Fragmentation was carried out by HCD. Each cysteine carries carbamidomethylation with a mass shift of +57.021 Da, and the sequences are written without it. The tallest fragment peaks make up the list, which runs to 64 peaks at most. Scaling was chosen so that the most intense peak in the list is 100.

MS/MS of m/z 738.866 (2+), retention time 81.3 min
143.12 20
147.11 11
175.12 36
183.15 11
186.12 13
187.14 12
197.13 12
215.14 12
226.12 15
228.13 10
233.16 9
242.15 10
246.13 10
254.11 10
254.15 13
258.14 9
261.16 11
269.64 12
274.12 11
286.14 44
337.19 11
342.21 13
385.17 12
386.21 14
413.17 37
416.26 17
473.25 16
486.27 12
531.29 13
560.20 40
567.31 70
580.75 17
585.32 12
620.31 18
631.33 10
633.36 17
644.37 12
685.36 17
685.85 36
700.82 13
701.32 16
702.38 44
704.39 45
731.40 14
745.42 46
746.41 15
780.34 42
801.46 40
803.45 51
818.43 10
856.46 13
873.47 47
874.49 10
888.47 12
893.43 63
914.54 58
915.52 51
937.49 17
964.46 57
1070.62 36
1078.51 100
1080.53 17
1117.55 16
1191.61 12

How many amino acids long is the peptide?
A total of 13 residues.

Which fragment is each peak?
175.12,y1
386.21,y3
473.25,y4
620.31,y5
780.34,y6
893.43,y7
964.46,y8
1078.51,y9
286.14,b3
258.14,a3

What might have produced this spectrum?
* GDIINALCFSPNR [0.99]

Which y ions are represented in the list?
y1, y3, y4, y5, y6, y7, y8 and y9.

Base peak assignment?
The ion y9 gives the peak at m/z 1078.51; it corresponds to the last 9 residues (NALCFSPNR), charge 1+.

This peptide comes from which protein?
Small ribosomal subunit protein RACK1 (RACK1, P63244), residues 233 to 245.